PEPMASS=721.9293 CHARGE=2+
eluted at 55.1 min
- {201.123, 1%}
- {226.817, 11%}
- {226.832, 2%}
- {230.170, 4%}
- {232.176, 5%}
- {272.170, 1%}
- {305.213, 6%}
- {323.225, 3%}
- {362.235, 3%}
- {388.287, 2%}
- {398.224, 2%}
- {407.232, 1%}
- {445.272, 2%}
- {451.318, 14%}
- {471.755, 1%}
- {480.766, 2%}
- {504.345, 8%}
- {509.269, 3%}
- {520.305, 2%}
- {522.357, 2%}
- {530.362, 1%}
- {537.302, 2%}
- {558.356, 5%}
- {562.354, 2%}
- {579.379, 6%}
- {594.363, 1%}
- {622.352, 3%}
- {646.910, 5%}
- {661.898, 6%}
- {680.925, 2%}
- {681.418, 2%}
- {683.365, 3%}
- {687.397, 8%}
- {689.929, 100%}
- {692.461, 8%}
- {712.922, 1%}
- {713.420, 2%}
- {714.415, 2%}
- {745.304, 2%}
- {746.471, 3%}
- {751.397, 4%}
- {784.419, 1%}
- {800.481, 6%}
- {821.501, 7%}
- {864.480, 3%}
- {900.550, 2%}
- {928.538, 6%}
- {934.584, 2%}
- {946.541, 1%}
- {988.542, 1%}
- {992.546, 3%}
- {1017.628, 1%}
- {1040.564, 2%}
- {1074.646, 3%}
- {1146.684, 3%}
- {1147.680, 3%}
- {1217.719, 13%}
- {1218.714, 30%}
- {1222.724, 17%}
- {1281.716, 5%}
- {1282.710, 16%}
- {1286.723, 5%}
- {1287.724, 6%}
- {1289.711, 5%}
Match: (tmtpro)-GM(ox)IELQK(tmtpro)
Match confidence: 99%
Molecular formula: C51[13C]14H113N11[15N]4O18S
Theoretical neutral mass: 1441.8460 Da
Precursor mass error: -1.3 ppm
Matched intensity: 51%
Backbone bonds with an ion: 6 of 6
Precursor neutral mass: 1441.844 Da
Residues whose order the peaks leave open: none
Matched peaks: 305.213 [cleaved tag] | 362.235 [b1] | 445.272 [b2-CH4SO] | 451.318 [y1] | 509.269 [b2] | 558.356 [b3-CH4SO] | 562.354 [y2-NH3] | 579.379 [y2] | 594.363 [a3] | 622.352 [b3] | 687.397 [b4-CH4SO] | 689.929 [precursor-CH4SO++] | 692.461 [y3] | 712.922 [precursor-H2O++] | 713.420 [precursor-NH3++] | 751.397 [b4] | 800.481 [b5-CH4SO] | 821.501 [y4] | 864.480 [b5] | 928.538 [b6-CH4SO] | 934.584 [y5] | 992.546 [b6] | 1017.628 [y6-CH4SO]

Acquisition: Proteolytic enzyme: trypsin. Instrument = Orbitrap Fusion Lumos.